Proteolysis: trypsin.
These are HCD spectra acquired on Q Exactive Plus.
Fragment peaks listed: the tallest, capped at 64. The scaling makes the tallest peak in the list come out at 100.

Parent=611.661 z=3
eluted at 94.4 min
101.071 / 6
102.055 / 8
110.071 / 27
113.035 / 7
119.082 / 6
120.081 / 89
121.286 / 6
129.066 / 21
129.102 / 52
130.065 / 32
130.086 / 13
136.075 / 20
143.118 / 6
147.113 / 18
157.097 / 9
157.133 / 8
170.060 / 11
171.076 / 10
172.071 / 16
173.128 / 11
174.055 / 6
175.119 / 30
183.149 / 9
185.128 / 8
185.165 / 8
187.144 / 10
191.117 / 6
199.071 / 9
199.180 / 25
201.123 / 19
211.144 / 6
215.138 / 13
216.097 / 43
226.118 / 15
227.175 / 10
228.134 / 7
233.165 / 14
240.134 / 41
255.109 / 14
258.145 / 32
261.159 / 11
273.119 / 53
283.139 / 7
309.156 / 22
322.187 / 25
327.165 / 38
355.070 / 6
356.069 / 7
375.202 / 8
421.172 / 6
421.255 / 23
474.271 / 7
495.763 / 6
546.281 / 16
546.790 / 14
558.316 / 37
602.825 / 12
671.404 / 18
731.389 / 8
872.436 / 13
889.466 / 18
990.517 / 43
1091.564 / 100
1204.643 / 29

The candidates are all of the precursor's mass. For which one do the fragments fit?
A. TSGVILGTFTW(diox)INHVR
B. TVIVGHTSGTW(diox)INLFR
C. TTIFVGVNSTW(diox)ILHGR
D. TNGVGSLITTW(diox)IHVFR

Answer: D (TNGVGSLITTW(diox)IHVFR). b and y ions matched to peaks: 1 for A, 3 for B, 1 for C and 15 for D.

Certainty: 90%
Peak identities: Imm-H (110.07), Imm-F (120.08), GV-CO internal (129.10), GV internal (157.10), NG internal (172.07), SL-CO internal (173.13), y1 (175.12), IT-CO internal (187.14), b2-NH3 (199.07), LI-CO internal (199.18), SL internal (201.12), IT internal (215.14), b2 (216.10), LI internal (227.18), GSL-H2O internal (240.13), b3-H2O (255.11), GSL internal (258.15), b3 (273.12), y2 (322.19), TTW(diox) internal (421.17), y3 (421.26), y7 2+ (495.76), y8 2+ (546.28), y4 (558.32), y9 2+ (602.83), y5 (671.40), y12 2+ (731.39), y6-NH3 (872.44), y6 (889.47), y7 (990.52), y8 (1091.56), y9 (1204.64)